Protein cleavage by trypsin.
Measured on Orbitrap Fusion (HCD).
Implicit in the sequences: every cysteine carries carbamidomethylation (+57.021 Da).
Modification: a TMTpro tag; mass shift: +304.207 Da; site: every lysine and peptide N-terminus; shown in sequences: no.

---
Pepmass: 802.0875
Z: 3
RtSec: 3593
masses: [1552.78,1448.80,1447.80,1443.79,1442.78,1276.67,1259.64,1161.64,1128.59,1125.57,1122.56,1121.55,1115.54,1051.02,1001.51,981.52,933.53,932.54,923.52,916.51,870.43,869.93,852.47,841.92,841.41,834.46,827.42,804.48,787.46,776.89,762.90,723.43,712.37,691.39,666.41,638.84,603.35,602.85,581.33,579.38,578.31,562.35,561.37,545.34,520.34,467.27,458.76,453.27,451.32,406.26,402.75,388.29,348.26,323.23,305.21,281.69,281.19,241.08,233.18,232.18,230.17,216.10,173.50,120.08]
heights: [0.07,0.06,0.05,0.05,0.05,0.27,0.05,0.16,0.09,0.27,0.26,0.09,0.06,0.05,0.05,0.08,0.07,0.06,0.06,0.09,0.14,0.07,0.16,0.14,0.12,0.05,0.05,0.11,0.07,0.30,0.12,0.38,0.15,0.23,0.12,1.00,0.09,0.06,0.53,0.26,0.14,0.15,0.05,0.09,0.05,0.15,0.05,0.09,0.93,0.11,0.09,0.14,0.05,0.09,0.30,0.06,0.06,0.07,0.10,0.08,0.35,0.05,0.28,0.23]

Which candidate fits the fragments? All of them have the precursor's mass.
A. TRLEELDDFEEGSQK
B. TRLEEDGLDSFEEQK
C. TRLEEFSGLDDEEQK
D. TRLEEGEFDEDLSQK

A. Compare the matched b and y ions: 22 for A, 9 for B, 9 for C and 11 for D.

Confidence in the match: 99%
Peak annotations:
- 120.08: immonium F
- 216.10: int. SQ
- 281.69: b2++
- 305.21: whole tag
- 402.75: b4++
- 406.26: b1+
- 451.32: y1+
- 458.76: b5-NH3++
- 467.27: b5++
- 545.34: b2-NH3+
- 561.37: y2-H2O+
- 579.38: y2+
- 581.33: b7++
- 638.84: b8++
- 666.41: y3+
- 712.37: b9++
- 723.43: y4+
- 776.89: b10++
- 787.46: b4-NH3+
- 804.48: b4+
- 834.46: y5-H2O+
- 841.41: b11++
- 841.92: b11++ 13C
- 852.47: y5+
- 869.93: b12++
- 870.43: b12++ 13C
- 916.51: b5-NH3+
- 933.53: b5+
- 981.52: y6+
- 1128.59: y7+
- 1161.64: b7+
- 1259.64: b8-NH3+
- 1276.67: b8+
- 1552.78: b10+